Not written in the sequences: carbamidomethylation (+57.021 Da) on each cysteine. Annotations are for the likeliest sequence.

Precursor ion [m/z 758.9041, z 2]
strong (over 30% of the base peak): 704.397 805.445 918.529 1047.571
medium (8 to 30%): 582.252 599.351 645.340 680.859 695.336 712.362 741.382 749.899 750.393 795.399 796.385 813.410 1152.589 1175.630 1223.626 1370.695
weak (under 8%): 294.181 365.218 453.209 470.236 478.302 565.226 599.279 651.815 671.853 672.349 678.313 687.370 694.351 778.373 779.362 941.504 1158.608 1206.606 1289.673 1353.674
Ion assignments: y2 (294.181) | y3 (365.218) | b5-NH3 (453.209) | b5 (470.236) | y4 (478.302) | b6-NH3 (582.252) | b6 (599.279) | y11(2+) (645.340) | y12-H2O(2+) (671.853) | y12-NH3(2+) (672.349) | y12(2+) (680.859) | y6-NH3 (687.370) | b7-H2O (694.351) | b7-NH3 (695.336) | y6 (704.397) | b7 (712.362) | precursor-H2O(2+) (749.899) | precursor-NH3(2+) (750.393) | b8-H2O (795.399) | b8-NH3 (796.385) | y7 (805.445) | b8 (813.410) | y8 (918.529) | y9 (1047.571) | b11 (1152.589) | y10-NH3 (1158.608) | y10 (1175.630) | b12-NH3 (1206.606) | b12 (1223.626) | y11 (1289.673) | b13-NH3 (1353.674) | b13 (1370.695)
Peptide call: GVANQELTPELAFK [99%]
Calculated monoisotopic mass: 1515.7933 Da
Bond coverage: 11 of 13
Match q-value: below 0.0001
From protein: Phosphoglucosamine mutase (glmM, P65704)
Protein positions: 12-25
Species: Staphylococcus aureus
Observed mass: 1515.794 Da
Stretches of unproven order: G1-V2, P9-E10

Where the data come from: Sample from Staphylococcus aureus. Sample conditions: strain: USA300 JE2; material: cells; medium: tryptic soy agar with 100 mM MgCl2; time: 24 h growth; extract: streptavidin enrichment of probe-labelled proteins. The digest was prepared with trypsin. Fragmentation by CID; spectra measured on LTQ Orbitrap.